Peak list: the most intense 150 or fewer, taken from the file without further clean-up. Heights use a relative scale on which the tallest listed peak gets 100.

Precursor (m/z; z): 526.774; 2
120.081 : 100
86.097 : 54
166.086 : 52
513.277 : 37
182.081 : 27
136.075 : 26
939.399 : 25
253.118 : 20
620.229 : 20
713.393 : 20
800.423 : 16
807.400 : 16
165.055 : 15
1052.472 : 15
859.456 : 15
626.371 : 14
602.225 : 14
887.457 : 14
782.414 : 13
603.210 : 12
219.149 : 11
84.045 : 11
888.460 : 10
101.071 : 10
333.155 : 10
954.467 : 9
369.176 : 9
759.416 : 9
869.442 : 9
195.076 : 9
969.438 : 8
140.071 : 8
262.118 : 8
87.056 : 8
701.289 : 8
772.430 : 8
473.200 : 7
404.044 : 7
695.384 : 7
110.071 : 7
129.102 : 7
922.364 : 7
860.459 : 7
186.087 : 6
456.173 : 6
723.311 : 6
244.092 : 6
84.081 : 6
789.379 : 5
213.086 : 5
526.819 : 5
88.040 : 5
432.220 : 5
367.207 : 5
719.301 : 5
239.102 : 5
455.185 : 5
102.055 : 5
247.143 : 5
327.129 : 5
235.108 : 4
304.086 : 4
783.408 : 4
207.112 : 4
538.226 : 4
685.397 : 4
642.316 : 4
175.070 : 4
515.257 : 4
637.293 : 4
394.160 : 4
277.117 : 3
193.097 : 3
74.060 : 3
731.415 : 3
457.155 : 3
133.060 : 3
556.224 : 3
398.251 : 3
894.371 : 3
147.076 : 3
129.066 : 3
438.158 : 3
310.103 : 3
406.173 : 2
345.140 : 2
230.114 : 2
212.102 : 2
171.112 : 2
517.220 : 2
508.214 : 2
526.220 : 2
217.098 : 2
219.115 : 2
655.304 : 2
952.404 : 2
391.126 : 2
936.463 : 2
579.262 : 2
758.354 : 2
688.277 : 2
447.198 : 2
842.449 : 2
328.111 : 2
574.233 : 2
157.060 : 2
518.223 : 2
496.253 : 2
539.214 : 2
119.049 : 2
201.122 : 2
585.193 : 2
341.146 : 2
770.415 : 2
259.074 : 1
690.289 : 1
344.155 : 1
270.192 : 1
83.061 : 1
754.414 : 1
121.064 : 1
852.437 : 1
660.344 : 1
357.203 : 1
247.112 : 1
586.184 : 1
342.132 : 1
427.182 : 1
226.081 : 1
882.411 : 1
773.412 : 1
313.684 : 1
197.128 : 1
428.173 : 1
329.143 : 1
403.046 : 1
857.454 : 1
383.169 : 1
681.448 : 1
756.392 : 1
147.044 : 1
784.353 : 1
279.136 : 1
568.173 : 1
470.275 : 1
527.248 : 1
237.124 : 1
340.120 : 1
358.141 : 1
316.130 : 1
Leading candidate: RLQDLSSSF [firm, 99%]
Chemical formula: C45H73N13O16 | Calculated mass: 1051.5298 Da | Explained intensity: 42% | Cleavages seen: 7 of 8 | Protein's organism: Homo sapiens | Order taken from the database: R1-L2
Explained peaks:
84.045 → Q-NH3 immonium
86.097 → L/I immonium
88.040 → D immonium
101.071 → Q immonium
120.081 → F immonium
147.076 → int(SS-CO)
157.060 → int(SS-H2O)
166.086 → y1
175.070 → int(SS)
201.122 → int(LS)
235.108 → y2-H2O
244.092 → int(QD)
253.118 → y2
270.192 → b2
313.684 → b5^2
357.203 → b6^2
398.251 → b3
427.182 → y4
496.253 → b4-NH3
513.277 → b4
685.397 → a6
695.384 → b6-H2O
713.393 → b6
772.430 → a7
782.414 → b7-H2O
800.423 → b7
869.442 → b8-H2O
887.457 → b8
888.460 → b8 iso1

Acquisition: Origin (species): Homo sapiens. The sample: extract: MHC class I immunoprecipitated peptides. Protease treatment was omitted before the peptides were measured. Measured on orbitrap.